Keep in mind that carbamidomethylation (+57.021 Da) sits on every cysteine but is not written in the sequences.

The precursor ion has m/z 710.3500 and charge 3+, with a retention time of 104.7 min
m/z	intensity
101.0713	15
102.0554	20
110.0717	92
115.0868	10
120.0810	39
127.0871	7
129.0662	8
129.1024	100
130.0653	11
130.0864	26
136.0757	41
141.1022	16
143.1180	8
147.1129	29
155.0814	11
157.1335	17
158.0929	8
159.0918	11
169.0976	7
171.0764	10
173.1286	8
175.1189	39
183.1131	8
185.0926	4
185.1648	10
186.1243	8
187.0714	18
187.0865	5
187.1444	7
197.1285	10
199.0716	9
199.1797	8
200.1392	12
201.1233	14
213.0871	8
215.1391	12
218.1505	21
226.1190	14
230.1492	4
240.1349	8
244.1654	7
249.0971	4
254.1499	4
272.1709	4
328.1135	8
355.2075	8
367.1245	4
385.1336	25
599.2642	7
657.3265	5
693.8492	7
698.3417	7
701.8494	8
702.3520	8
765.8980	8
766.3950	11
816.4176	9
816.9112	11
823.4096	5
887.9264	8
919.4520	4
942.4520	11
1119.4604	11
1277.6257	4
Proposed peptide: [-17.0265]-QSEGLTKEYDRLLEEHAK 0.90
Modified residues: cyclisation to pyroglutamate on the N-terminus; Chemical formula: C92H145N25O33; Bonds covered: 11 of 17; Protein match: B-cell receptor-associated protein 31 (BCAP31, P51572); Position in protein: 215-232; Order taken from the database: Q1-S2, E8-L12, L13-E14
Marked peaks: 101.0713 imm. Q, 102.0554 imm. E, 110.0717 imm. H, 129.1024 y1-H2O, 130.0864 y1-NH3, 136.0757 imm. Y, 147.1129 y1, 171.0764 a2, 199.0716 b2, 200.1392 y2-H2O, 201.1233 y2-NH3, 218.1505 y2, 328.1135 b3, 355.2075 y3, 367.1245 b4-H2O, 385.1336 b4, 599.2642 b6, 701.8494 y11²⁺, 702.3520 b12²⁺, 765.8980 y12²⁺, 766.3950 y12²⁺ 13C, 816.4176 y13²⁺, 823.4096 b14²⁺, 887.9264 b15²⁺

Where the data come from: Taxon: Homo sapiens. Experimental condition: material: primary fibroblasts; treatment: untreated control; extract: cytoplasmic fraction; method: LC-MS/MS data-dependent, Q Exactive, label-free. The enzyme used for digestion was trypsin. For these spectra the fragmentation method was HCD.